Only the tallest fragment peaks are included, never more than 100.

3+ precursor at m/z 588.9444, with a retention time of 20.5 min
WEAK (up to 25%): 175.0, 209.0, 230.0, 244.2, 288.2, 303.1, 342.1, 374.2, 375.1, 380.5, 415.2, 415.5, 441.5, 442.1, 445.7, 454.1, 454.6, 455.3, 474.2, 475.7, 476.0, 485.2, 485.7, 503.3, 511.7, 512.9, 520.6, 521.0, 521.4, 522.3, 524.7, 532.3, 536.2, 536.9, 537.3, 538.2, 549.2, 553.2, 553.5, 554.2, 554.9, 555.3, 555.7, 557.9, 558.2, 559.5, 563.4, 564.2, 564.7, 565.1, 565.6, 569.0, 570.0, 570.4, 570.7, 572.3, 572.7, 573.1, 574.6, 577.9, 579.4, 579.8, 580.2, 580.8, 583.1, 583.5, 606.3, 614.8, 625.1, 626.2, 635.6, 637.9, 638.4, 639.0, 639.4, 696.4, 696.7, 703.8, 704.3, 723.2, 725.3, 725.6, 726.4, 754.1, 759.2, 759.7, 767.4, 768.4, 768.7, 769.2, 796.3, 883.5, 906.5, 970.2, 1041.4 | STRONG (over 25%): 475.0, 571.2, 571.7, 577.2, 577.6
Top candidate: TQEHEKESASTYAAGR (almost certain)
Chemical formula: C72H113N23O29
Calculated monoisotopic mass: 1763.8075 Da
Bonds covered: 10 of 15
Observed mass: 1763.811 Da
Residues whose order the peaks leave open: T1-Q2, H4-E5, K6-E7, G15-R16
Peak assignments: b2+ at 230.0 | y4+ at 374.2 | y4+ isotope at 375.1 | b8++ at 485.2 | b9++ at 521.0 | y5+ at 537.3 | y5+ isotope at 538.2 | b10++ at 564.2 | y11++ at 571.2 | p-H2O+++ at 583.1 | b11++ at 614.8 | y6+ at 638.4 | b12++ at 696.4 | y13++ at 704.3 | y7+ at 725.3 | b14++ at 767.4 | y14++ at 768.4 | y9+ at 883.5

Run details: Sample from Arabidopsis thaliana. Seedlings grown 12 days on Cu-sufficient or Cu-deficient plates; TST-AGO1 complexes purified on Strep-Tactin XT; short SDS-PAGE, in-gel trypsin digestion, C18 desalting; nanoLC C18 60 min gradient, Orbitrap Fusion positive DDA Top50 with CID ion-trap MS/MS. Sample details: strain: Col-0; material: seedlings; time: 12 days growth; extract: Strep-Tactin affinity purification of TST-AGO1 complexes. The peptides come from proteins digested with trypsin. Instrument: Orbitrap Fusion (fragmentation by CID). Fragments were measured at unit resolution, so match them within 0.5 m/z.